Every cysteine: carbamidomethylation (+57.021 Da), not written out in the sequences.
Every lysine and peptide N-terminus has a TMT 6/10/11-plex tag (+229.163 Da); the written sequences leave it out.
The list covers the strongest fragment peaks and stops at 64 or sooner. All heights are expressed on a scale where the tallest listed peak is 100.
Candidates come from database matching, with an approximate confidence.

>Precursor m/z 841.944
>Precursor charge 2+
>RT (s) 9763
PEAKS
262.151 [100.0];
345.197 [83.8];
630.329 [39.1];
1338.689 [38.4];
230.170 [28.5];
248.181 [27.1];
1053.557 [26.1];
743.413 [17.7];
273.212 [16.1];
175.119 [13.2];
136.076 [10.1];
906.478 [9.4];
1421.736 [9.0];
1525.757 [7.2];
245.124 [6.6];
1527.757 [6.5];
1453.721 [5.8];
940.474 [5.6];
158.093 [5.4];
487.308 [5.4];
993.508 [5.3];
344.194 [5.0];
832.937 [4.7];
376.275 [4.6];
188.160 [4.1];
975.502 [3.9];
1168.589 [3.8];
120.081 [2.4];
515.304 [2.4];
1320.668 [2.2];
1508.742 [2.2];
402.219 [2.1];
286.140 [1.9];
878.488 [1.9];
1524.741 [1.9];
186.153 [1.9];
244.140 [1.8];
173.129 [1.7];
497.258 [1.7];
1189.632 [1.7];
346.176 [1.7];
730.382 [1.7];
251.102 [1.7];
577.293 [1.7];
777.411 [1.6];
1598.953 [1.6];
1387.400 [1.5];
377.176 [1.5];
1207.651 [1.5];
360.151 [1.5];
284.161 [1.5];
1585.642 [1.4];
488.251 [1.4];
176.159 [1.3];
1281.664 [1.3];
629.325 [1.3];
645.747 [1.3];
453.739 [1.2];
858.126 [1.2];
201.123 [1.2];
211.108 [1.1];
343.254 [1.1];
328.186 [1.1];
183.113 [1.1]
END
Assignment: N[+0.9840]GIDIYSLTVDSR
Probability: 99%
Mods: deamidation on N1; Molecular formula: C70[13C]4H120N17[15N]O26; Explained intensity: 81%; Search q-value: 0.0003; Protein match: Inter-alpha-trypsin inhibitor heavy chain H4 (ITIH4, Q14624); Position in protein: 31-43; Precursor neutral mass: 1681.873 Da; Order not fixed by the main ion series: none
Ion assignments: 262.151 y2, 345.197 b1, 630.329 b4, 1338.689 y12, 230.170 whole tag, 1053.557 y9, 743.413 b5, 175.119 y1, 136.076 immonium Y, 906.478 b6, 1421.736 b11, 245.124 y2-NH3, 940.474 y8, 158.093 y1-NH3, 487.308 a3, 993.508 b7, 832.937 parent-H2O 2+, 975.502 b7-H2O, 1168.589 y10, 515.304 b3, 1320.668 y12-H2O, 402.219 b2, 286.140 internal GID, 878.488 a6, 244.140 y2-H2O, 173.129 internal SL-CO, 1189.632 b9-H2O, 251.102 internal YS, 577.293 y5, 777.411 y7, 377.176 y3, 1207.651 b9, 360.151 y3-NH3, 1281.664 y11, 201.123 internal SL, 183.113 internal SL-H2O

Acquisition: Sample species: Homo sapiens. Sample conditions: material: lung tissue; clinical group: never-smoker lung adenocarcinoma without EGFR or ALK alteration; extract: tryptic peptides, high-pH reversed-phase fraction, global proteome; fraction: 8. The digest was prepared with trypsin. Run on Q Exactive, fragmented with HCD.